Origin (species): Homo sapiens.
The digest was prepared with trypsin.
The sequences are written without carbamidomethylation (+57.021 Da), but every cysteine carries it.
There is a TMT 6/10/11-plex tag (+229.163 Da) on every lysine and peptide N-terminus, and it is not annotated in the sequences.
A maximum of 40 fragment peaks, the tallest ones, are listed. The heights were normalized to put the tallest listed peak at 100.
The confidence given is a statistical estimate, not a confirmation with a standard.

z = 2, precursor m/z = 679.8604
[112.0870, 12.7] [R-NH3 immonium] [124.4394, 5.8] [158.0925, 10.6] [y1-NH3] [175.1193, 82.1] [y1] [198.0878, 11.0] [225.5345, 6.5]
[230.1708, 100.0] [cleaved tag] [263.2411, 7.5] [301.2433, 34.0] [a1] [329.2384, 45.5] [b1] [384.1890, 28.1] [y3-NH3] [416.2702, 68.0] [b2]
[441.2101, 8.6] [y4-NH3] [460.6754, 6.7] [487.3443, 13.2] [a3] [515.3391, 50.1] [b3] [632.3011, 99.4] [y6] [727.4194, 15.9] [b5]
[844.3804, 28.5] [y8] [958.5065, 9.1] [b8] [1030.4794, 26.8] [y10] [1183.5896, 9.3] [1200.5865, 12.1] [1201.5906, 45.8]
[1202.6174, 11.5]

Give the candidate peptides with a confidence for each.
  VSVPDSSGPER	0.99

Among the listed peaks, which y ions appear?
y1, y6, y8 and y10.